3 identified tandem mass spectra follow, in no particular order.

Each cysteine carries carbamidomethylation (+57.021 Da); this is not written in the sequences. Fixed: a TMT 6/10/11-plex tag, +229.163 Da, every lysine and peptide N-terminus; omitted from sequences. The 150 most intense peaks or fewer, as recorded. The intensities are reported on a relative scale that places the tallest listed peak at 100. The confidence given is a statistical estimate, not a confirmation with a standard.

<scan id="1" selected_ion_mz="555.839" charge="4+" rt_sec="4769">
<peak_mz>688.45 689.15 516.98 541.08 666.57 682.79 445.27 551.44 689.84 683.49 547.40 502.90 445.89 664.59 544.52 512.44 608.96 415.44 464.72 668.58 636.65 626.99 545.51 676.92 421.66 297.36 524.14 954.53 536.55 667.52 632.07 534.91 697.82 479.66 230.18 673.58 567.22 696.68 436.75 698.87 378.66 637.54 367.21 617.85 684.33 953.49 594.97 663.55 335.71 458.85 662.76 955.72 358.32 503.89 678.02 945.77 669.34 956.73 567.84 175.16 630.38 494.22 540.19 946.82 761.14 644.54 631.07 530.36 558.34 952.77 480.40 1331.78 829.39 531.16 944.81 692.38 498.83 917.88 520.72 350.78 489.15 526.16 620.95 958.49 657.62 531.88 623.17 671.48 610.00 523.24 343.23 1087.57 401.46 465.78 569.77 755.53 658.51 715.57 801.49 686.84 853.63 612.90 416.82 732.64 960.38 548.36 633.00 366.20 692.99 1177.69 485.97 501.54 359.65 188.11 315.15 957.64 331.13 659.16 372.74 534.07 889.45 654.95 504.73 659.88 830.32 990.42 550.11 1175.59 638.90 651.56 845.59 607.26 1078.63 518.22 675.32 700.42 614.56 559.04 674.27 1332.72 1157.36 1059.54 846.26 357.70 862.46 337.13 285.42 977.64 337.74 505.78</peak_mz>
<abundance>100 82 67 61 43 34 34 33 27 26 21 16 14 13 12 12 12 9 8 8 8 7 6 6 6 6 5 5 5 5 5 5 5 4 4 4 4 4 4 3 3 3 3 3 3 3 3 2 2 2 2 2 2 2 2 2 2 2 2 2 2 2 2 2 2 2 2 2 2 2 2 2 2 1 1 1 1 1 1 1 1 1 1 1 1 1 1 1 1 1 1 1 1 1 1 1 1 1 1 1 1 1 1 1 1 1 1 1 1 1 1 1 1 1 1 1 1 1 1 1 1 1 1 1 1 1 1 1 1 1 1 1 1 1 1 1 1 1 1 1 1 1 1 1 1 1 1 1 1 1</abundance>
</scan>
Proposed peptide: LKEEEEDKKR
Confidence: 0.99
Monoisotopic mass: 2219.3297 Da; Bond coverage: 6 of 9; Taxon: Rattus norvegicus; Stretches of unproven order: L1-E3
Peak annotations: 445.27: y(3)++; 502.90: y(4)++; 567.22: y(5)++; 632.07: y(6)++; 696.68: y(7)++; 464.72: y(7)+++; 415.44: b(3)++; 544.52: b(5)++; 608.96: b(6)++; 666.57: b(7)++; 682.79: b(9)+++; 683.49: b(2)-NH3; 551.44: precursor-H2O++++; 684.33: b(2)-NH3 iso1

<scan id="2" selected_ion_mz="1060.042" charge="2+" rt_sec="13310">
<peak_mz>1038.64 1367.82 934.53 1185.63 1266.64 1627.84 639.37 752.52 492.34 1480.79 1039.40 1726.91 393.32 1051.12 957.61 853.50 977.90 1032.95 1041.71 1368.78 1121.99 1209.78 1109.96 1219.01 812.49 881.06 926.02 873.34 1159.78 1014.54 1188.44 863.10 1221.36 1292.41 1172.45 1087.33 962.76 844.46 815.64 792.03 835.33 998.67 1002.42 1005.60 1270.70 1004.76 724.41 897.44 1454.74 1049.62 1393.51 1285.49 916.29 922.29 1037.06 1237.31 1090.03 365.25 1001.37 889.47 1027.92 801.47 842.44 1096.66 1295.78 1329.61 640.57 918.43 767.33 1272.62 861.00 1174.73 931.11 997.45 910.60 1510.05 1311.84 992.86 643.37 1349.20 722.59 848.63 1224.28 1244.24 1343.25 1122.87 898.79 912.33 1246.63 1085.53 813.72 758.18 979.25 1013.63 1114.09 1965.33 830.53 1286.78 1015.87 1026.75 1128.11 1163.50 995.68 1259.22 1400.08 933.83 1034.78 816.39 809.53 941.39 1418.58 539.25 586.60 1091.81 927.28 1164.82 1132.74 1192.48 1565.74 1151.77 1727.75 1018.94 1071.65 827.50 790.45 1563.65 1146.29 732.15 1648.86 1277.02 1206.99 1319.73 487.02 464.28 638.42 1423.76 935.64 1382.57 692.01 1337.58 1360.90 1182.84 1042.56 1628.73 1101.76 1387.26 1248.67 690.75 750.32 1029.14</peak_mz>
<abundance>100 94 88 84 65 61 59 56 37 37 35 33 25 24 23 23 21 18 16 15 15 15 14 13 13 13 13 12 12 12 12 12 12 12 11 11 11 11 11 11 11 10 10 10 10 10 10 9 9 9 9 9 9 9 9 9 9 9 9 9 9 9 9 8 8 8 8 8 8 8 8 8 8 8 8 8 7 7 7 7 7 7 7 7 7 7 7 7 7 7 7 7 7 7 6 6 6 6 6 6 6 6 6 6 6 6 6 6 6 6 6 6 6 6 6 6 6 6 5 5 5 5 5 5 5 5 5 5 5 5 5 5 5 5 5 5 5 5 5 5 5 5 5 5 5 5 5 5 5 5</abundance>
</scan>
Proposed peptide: YVFITGCDSGFGNLLAR
Confidence: 0.99
Monoisotopic mass: 2118.0771 Da; Bond coverage: 11 of 16; Stretches of unproven order: G12-R17
Peak annotations: 643.37: y(6); 790.45: y(7); 934.53: y(9); 1049.62: y(10); 1266.64: y(12); 1367.82: y(13); 1480.79: y(14); 1627.84: y(15); 1726.91: y(16); 393.32: b(1); 492.34: b(2); 639.37: b(3); 752.52: b(4); 853.50: b(5); 910.60: b(6); 1185.63: b(8); 1272.62: b(9); 1329.61: b(10); 830.53: y(8)-NH3; 1248.67: y(12)-H2O; 365.25: a(1); 464.28: a(2); 724.41: a(4); 1051.12: precursor-H2O++; 640.57: b(3) iso1; 935.64: y(9) iso1; 1368.78: y(13) iso1; 1628.73: y(15) iso1; 1727.75: y(16) iso1

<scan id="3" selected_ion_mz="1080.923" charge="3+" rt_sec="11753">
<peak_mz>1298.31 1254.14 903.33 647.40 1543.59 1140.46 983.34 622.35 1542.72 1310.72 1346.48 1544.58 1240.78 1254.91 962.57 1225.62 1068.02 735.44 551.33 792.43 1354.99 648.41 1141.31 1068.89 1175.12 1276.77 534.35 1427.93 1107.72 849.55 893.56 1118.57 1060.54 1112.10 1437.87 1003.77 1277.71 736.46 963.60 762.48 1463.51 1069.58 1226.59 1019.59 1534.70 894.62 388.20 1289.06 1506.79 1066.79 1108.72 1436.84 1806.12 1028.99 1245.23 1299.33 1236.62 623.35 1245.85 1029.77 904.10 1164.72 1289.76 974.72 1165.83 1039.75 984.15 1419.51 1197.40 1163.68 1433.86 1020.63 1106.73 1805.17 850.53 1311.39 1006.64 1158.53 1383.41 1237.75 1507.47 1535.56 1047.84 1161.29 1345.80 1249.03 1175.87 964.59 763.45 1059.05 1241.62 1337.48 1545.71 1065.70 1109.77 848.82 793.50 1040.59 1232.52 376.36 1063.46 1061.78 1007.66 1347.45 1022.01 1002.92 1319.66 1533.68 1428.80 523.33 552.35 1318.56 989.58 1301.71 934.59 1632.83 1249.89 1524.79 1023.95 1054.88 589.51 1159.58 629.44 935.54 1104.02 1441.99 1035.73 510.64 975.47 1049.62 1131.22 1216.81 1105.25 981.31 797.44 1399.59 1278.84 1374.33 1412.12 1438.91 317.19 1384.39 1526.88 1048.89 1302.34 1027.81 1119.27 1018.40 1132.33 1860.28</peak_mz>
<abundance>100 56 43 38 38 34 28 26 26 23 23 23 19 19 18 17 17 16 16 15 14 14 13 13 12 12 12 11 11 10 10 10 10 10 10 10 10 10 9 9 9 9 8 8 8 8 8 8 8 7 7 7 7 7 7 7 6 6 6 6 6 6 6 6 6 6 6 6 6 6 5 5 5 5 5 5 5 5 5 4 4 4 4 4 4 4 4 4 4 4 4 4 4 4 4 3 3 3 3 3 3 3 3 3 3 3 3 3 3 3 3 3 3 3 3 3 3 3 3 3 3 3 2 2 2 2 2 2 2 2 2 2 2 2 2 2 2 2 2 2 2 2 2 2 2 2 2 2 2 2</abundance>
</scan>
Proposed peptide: SAYALGGLGSGICPNKETLMDLGTK
Confidence: 0.99
Monoisotopic mass: 3239.7503 Da; Bond coverage: 21 of 24; Taxon: Rattus norvegicus; Stretches of unproven order: P14-K16, G23-T24
Peak annotations: 376.36: y(1); 534.35: y(3); 647.40: y(4); 762.48: y(5); 893.56: y(6); 1006.64: y(7); 1107.72: y(8); 1236.62: y(9); 903.33: y(12)++; 983.34: y(13)++; 1039.75: y(14)++; 1112.10: y(16)++; 1140.46: y(17)++; 1225.62: y(19)++; 1254.14: y(20)++; 317.19: b(1); 388.20: b(2); 551.33: b(3); 622.35: b(4); 735.44: b(5); 792.43: b(6); 849.55: b(7); 962.57: b(8); 1019.59: b(9); 1106.73: b(10); 1163.68: b(11); 1276.77: b(12); 1436.84: b(13); 1118.57: b(18)++; 1175.12: b(19)++; 629.44: y(4)-H2O; 989.58: y(7)-NH3; 523.33: a(3); 1068.02: y(15)++ or b(17)++; 552.35: b(3) iso1; 623.35: b(4) iso1; 648.41: y(4) iso1; 736.46: b(5) iso1; 763.45: y(5) iso1; 793.50: b(6) iso1; 850.53: b(7) iso1; 963.60: b(8) iso1; 1007.66: y(7) iso1; 1020.63: b(9) iso1; 1108.72: y(8) iso1; 1237.75: y(9) iso1; 1277.71: b(12) iso1

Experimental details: The biological material was derived from Rattus norvegicus. The sample: strain: Han Wistar (RjHan:WI); time: 12 weeks on diet; diet: CDAA and CSAA animals mixed in one TMT plex. The peptides result from digestion with trypsin. Fragmentation was carried out by CID, with Orbitrap Fusion Lumos as the instrument. Fragment m/z values are accurate only to about 0.5.